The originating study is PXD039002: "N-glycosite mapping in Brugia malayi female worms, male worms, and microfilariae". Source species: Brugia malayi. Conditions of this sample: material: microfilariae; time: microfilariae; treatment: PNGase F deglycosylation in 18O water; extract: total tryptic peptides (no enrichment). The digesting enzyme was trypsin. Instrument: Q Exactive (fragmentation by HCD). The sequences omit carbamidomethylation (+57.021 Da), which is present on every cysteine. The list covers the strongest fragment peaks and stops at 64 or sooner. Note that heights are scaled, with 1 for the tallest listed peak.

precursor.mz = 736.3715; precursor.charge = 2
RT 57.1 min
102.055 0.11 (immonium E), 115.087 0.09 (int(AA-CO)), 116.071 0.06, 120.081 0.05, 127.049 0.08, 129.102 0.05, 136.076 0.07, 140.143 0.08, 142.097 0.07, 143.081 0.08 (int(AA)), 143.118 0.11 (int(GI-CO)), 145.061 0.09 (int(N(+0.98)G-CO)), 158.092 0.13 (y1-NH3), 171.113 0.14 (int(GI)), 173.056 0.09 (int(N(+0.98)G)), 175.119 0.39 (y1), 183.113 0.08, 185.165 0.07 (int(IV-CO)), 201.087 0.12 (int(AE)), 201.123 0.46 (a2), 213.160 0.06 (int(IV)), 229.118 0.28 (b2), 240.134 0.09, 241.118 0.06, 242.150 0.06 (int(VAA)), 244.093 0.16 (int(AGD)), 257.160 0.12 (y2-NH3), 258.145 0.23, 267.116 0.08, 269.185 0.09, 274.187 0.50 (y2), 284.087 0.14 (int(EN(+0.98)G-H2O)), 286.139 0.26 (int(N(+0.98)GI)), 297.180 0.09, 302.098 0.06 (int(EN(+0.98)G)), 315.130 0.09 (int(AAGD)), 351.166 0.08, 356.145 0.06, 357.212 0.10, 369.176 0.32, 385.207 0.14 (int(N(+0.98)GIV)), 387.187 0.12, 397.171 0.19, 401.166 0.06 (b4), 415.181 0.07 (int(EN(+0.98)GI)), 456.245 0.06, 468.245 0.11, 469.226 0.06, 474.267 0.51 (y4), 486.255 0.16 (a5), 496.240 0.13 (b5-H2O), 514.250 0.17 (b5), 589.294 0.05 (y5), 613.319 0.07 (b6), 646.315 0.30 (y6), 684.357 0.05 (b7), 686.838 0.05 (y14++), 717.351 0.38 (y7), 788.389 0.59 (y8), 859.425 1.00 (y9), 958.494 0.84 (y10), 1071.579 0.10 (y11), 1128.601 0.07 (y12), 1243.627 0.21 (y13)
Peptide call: VEN(+0.98)GIVAAAGDAEVR [near certain, 99%]
Matched intensity: 79% | Bonds covered: 13 of 14 | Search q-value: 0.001 | Protein match: Bm8320 (Bm8320, A0A0H5SE82) | Residues: 30-44 | Species: Brugia malayi | Precursor neutral mass: 1470.728 Da | Order not shown by the fragments: A12-E13